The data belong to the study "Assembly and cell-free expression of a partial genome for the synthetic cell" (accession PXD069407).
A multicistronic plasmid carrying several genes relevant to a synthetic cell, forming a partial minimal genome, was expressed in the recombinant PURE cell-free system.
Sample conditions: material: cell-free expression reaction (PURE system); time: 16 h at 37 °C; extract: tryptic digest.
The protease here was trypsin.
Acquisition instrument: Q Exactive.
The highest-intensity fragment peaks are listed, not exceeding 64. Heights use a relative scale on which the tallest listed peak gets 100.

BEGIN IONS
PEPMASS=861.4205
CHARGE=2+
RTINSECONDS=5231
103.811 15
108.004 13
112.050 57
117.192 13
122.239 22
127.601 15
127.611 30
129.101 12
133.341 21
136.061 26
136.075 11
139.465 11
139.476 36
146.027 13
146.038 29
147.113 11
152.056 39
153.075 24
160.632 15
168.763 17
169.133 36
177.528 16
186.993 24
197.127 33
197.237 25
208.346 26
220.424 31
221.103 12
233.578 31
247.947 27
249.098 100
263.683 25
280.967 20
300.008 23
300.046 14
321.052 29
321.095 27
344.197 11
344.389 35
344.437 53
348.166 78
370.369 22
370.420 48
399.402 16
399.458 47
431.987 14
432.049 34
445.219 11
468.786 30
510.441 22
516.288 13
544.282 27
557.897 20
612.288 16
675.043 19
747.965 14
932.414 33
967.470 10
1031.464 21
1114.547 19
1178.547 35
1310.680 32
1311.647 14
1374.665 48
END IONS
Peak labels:
mz,ion
147.11,y_1 +K
932.41,y_8
1178.55,y_10 +FV
1374.67,y_12 +PV
249.10,b_2 +[-17.0265]-QH
348.17,b_3 +V
445.22,b_4 +P
544.28,b_5 +V
129.10,y_1-H2O
1114.55,y_10-CH4SO
1310.68,y_12-CH4SO
221.10,a_2
516.29,a_5
344.20,int PVF
Likeliest peptide: [-17.0265]-QHVPVFVTDEM[+15.9949]VGHK (99%)
Chemical formula: C77H116N20O23S | Calculated monoisotopic mass: 1720.8243 Da | Precursor error: +1.3 ppm | Intensity explained: 27% | Bond coverage: 6 of 14 | From protein: Small ribosomal subunit protein uS19 (rpsS, P0A7U5) | Location: 56-70 | Order not shown by the fragments: Q1-H2, F6-V7, T8-H14